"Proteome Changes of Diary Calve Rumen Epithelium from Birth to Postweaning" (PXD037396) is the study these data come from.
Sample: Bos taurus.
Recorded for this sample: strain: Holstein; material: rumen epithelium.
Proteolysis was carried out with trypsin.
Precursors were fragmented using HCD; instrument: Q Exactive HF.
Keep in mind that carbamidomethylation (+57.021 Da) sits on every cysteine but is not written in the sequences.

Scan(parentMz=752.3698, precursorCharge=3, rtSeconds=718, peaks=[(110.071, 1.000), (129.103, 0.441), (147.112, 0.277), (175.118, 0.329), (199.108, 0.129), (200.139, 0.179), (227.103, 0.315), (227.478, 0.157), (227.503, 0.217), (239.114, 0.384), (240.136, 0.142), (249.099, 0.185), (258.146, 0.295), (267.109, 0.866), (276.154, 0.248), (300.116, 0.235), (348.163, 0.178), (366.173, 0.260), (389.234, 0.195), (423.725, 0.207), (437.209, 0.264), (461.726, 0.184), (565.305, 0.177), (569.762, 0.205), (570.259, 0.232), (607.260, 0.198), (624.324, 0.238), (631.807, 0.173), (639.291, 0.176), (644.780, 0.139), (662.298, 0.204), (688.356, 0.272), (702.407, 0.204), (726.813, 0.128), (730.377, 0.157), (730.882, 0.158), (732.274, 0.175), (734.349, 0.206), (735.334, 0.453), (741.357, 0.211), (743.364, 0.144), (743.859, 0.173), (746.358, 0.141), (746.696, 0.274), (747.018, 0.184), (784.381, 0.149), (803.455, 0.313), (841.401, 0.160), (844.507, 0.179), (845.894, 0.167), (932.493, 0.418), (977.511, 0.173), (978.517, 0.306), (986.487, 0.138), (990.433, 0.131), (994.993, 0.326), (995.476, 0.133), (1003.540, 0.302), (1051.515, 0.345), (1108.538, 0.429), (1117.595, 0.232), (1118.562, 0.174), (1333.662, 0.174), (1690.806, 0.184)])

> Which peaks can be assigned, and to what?
imm H = 110.071 | y1-H2O = 129.103 | y1 = 147.112 | AK internal = 200.139 | a2 = 239.114 | b2-H2O = 249.099 | y2-H2O = 258.146 | b2 = 267.109 | y2 = 276.154 | b3-H2O = 348.163 | b3 = 366.173 | y3 = 389.234 | b4 = 437.209 | b8++ = 461.726 | b5 = 565.305 | b10++ = 569.762 | b10++ isotope = 570.259 | b12++ = 662.298 | y6 = 702.407 | b13++ = 726.813 | precursor-H2O+++ = 746.358 | precursor-NH3+++ = 746.696 | y7 = 803.455 | y15++ = 845.894 | y8 = 932.493 | y18-NH3++ = 986.487 | y18++ = 994.993 | y9 = 1003.540 | y10 = 1117.595 | y12 = 1333.662 | y15 = 1690.806

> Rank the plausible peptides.
HEVAKPEMSENAETANKIEK 0.99

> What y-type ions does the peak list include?
y1, y2, y3, y6, y7, y8, y9, y10, y12, y15 and y18.